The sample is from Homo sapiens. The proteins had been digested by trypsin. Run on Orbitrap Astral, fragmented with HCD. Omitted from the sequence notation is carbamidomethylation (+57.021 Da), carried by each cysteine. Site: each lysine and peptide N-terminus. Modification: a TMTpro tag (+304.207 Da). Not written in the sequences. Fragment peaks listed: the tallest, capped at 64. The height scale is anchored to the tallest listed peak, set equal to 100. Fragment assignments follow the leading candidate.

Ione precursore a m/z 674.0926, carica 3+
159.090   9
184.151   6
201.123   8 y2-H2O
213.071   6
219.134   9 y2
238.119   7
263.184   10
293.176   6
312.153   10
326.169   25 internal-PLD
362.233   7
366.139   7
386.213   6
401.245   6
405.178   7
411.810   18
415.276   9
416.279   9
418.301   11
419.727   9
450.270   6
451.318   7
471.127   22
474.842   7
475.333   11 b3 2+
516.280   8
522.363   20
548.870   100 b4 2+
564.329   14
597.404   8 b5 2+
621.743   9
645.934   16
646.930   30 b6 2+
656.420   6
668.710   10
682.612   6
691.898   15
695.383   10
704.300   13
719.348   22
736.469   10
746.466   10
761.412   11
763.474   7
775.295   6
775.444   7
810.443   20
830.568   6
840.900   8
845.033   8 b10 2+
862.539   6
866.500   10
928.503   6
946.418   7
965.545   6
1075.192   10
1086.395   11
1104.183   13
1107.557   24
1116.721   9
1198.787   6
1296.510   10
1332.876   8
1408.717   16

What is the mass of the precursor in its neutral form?
The value is 2019.256 Da, the product of (m/z − 1.00728) and 3.

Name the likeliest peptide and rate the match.
KLVFPVPLDALSL
Match confidence: very high
Other contenders: none

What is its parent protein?
Isoform B of Caspase-10 (CASP10, Q92851-2), residues 467 to 479; it is shared, with other genes numbering 1.

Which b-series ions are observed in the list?
b3, b4, b5, b6 and b10.